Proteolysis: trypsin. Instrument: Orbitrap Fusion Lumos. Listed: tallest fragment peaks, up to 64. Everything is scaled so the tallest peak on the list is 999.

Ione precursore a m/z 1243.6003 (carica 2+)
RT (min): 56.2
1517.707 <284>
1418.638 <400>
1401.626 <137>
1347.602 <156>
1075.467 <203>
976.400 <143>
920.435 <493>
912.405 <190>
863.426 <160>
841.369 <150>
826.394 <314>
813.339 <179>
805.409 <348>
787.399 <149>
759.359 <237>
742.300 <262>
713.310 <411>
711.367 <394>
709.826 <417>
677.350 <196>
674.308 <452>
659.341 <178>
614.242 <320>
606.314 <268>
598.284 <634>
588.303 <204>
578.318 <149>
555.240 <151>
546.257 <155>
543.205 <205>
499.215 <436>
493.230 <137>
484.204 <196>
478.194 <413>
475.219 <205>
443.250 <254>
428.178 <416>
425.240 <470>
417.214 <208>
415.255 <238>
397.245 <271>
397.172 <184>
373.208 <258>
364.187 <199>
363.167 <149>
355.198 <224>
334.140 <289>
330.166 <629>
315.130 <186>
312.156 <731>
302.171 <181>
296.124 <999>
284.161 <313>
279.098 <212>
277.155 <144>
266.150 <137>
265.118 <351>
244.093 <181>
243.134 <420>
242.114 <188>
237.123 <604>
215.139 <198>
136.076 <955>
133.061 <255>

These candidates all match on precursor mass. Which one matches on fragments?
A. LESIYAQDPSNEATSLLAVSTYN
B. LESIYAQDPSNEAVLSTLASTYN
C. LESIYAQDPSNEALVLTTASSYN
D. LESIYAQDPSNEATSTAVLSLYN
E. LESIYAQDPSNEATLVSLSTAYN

Answer B: LESIYAQDPSNEAVLSTLASTYN. The number of matched b and y ions is 13 for A, 15 for B, 11 for C, 11 for D and 12 for E.

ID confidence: very high, 99%
Interpreted peaks:
mz,ion
133.061,y1
296.124,y2
397.172,y3
484.204,y4
555.240,y5
243.134,b2
330.166,b3
443.250,b4
606.314,b5
677.350,b6
805.409,b7
920.435,b8
1347.602,b12
1418.638,b13
1517.707,b14
279.098,y2-17
312.156,b3-18
425.240,b4-18
588.303,b5-18
659.341,b6-18
787.399,b7-18
1401.626,b13-17
215.139,a2
302.171,a3
415.255,a4
578.318,a5
237.123,int TY-28
244.093,int QD
265.118,int TY
277.155,int IY
315.130,int AQD
363.167,int YAQ
364.187,int SIY
373.208,int STLA
428.178,int QDPS
478.194,int YAQD
493.230,int ESIY
499.215,int PSNEA
598.284,int PSNEAV
136.076,immonium Y